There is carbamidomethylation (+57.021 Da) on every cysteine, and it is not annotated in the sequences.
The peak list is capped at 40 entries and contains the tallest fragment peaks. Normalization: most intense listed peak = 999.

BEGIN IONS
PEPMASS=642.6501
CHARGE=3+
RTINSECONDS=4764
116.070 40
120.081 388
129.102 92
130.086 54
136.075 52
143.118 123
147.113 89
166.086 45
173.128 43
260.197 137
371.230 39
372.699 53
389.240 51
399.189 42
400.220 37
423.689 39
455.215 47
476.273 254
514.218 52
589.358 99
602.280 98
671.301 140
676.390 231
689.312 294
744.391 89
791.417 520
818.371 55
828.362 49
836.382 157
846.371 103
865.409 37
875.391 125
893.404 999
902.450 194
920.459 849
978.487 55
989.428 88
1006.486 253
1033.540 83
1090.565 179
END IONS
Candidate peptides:
- KGDVSDSFGIEDSLSELK (99%)
Modifications: none
Monoisotopic mass: 1924.9266 Da
Error: +1.0 ppm
Matched intensity: 86%
Bonds covered: 13 of 17
Source protein: Hflx-type G domain-containing protein (KIW84_060161, A0A9D4VZB2)
Protein positions: 134-151
Protein's organism: Pisum sativum
Precursor neutral mass: 1924.928 Da
Stretches of unproven order: K1-V4, S5-D6
Ions assigned:
| m/z | ion |
|---|---|
| 120.081 | imm(F) |
| 129.102 | y1-H2O |
| 130.086 | y1-NH3 |
| 147.113 | y1 |
| 260.197 | y2 |
| 371.230 | y3-H2O |
| 389.240 | y3 |
| 400.220 | b4 |
| 476.273 | y4 |
| 589.358 | y5 |
| 602.280 | b6 |
| 671.301 | b7-H2O |
| 676.390 | y6 |
| 689.312 | b7 |
| 791.417 | y7 |
| 818.371 | b8-H2O |
| 836.382 | b8 |
| 865.409 | a9 |
| 875.391 | b9-H2O |
| 893.404 | b9 |
| 902.450 | y8-H2O |
| 920.459 | y8 |
| 978.487 | a10 |
| 1006.486 | b10 |
| 1033.540 | y9 |
| 1090.565 | y10 |

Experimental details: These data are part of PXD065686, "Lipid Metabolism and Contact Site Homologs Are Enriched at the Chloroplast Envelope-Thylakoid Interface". This one is from Lathyrus oleraceus. Sample conditions: material: chloroplast membrane fraction; extract: sucrose gradient membrane fraction, in-gel tryptic digest. Peptides were generated by digestion with trypsin. Instrument of acquisition: Orbitrap Eclipse.